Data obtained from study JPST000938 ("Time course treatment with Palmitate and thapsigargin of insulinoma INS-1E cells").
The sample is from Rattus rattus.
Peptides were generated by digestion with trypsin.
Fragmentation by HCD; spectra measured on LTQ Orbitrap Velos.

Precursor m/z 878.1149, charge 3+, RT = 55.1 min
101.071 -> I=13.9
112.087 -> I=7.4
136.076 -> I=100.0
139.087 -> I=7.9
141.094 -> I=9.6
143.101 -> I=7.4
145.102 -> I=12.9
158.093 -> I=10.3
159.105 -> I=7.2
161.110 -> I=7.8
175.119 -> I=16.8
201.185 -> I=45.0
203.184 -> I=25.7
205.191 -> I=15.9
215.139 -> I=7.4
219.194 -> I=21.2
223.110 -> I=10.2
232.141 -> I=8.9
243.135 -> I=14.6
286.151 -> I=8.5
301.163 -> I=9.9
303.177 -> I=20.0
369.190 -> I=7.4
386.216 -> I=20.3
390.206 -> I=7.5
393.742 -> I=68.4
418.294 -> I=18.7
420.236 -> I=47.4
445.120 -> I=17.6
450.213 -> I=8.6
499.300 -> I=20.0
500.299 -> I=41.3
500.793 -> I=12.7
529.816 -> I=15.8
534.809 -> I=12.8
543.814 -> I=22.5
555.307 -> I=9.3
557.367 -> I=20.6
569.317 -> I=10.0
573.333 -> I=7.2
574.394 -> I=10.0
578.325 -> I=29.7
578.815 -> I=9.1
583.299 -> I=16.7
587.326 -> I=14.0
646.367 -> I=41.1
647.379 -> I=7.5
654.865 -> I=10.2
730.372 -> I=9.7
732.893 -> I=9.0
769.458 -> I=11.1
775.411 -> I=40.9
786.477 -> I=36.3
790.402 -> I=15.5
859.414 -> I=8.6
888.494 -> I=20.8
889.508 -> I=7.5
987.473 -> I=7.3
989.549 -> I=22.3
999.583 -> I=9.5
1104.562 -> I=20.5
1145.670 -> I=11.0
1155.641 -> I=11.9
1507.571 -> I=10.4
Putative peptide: [iTRAQ8plex]-LRPDVNSSYQDTLEFLM[Oxidation]AGR
Certainty: near certain
PTMs: an iTRAQ 8-plex tag on the N-terminus and oxidation on M17; Molecular formula: C107[13C]7H182N31[15N]O37S; Calculated monoisotopic mass: 2631.3270 Da; Mass error: -1.6 ppm; Share of listed intensity explained: 68%; Measured neutral mass: 2631.323 Da; Residues the ladder does not order: P3-D4, V5-N6, Y9-Q10, T12-L16
Fragment assignments: imm. Q 101.071, imm. R-NH3 112.087, imm. Y 136.076, y1-NH3 158.093, y1 175.119, internal TL 215.139, y2 232.141, internal LE 243.135, y3-NH3 286.151, y3 303.177, internal RPD 369.190, y4-CH4SO 386.216, internal LEF 390.206, b4^2 393.742, b1 418.294, y4 450.213, y5-CH4SO 499.300, b6^2 500.299, b6^2 iso1 500.793, b7-H2O^2 534.809, b7^2 543.814, b2-NH3 557.367, b2 574.394, b8-H2O^2 578.325, b8-NH3^2 578.815, b8^2 587.326, y6-CH4SO 646.367, y6-CH4SO iso1 647.379, b10^2 732.893, b4-NH3 769.458, y7-CH4SO 775.411, b4 786.477, b11^2 790.402, y8-CH4SO 888.494, y8-CH4SO iso1 889.508, y9-CH4SO 989.549, b6 999.583, y10-CH4SO 1104.562, b8-H2O 1155.641